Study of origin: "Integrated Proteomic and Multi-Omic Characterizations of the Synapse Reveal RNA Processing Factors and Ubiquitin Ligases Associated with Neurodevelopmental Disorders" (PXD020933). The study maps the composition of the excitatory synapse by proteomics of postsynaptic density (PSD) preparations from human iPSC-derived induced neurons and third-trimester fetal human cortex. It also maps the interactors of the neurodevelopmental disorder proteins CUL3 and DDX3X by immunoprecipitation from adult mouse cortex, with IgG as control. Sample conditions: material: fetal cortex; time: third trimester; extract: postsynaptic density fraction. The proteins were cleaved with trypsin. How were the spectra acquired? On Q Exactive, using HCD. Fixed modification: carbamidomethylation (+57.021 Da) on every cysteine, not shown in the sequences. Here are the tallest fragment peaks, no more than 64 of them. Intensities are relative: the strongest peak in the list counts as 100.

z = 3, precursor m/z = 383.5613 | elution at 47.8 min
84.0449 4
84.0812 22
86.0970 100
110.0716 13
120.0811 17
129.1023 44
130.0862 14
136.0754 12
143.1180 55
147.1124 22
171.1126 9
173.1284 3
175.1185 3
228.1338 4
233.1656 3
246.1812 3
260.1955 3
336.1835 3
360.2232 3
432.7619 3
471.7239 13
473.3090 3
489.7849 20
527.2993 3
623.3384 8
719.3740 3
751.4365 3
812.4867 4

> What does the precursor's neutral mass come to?
In daltons, 1147.662, from (m/z − 1.00728) × 3.

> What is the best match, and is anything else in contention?
GLGGLKSEFLK
Certainty: 0.99
Competing matches: none

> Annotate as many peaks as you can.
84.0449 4 Imm-E-H2O
84.0812 22 Imm-K-NH3
86.0970 100 Imm-L/I
110.0716 13 ?
120.0811 17 Imm-F
129.1023 44 y1-H2O
130.0862 14 y1-NH3
136.0754 12 ?
143.1180 55 a2
147.1124 22 y1
171.1126 9 b2
173.1284 3 ?
175.1185 3 ?
228.1338 4 b3
233.1656 3 ?
246.1812 3 ?
260.1955 3 y2
336.1835 3 ?
360.2232 3 ?
432.7619 3 y7++
471.7239 13 ?
473.3090 3 ?
489.7849 20 y9++
527.2993 3 ?
623.3384 8 y5
719.3740 3 ?
751.4365 3 y6
812.4867 4 ?

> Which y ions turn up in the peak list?
y1, y2, y5, y6, y7 and y9.

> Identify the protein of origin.
Rho GTPase-activating protein 23 (ARHGAP23, Q9P227, Homo sapiens), residues 849 to 859; the same sequence is also encoded elsewhere (other genes: 1).

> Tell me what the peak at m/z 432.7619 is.
That peak, m/z 432.7619, is y7++: the last 7 residues (LKSEFLK), charge 2+.